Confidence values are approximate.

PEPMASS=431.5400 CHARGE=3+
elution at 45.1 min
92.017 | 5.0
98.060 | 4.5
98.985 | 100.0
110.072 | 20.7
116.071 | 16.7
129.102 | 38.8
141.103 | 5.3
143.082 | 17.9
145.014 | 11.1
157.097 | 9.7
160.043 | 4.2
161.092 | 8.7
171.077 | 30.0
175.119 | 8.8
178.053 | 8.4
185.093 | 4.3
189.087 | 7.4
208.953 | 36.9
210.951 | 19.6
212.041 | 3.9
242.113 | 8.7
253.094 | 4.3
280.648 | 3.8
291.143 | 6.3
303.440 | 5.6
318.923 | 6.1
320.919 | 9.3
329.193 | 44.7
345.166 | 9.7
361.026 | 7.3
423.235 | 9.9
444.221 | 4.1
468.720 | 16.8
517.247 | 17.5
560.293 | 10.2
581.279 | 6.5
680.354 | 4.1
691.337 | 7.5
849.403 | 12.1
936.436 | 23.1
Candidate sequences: {"STAPSGTMHFTR": "99%"}
Monoisotopic mass: 1291.5979 Da
Bond coverage: 8 of 11
Precursor neutral mass: 1291.598 Da
Order taken from the database: S1-T2, G6-T7, F10-T11
Ion assignments: imm H (110.072), a2 (161.092), b2-H2O (171.077), y1 (175.119), b2 (189.087), b3-H2O (242.113), y4++ (280.648), y9+++ (345.166), y3 (423.235), y8++ (468.720), y9++ (517.247), y4 (560.293), y5 (691.337), y7 (849.403), y8 (936.436)

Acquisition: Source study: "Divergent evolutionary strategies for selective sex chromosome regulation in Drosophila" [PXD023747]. The sample is from Drosophila virilis. Conditions of this sample: treatment: FLAG pull-down of MSL2vir-FLAG; extract: anti-FLAG affinity purification, on-bead tryptic digest. Protease for the digest: trypsin. Which instrument and fragmentation? Q Exactive HF and HCD.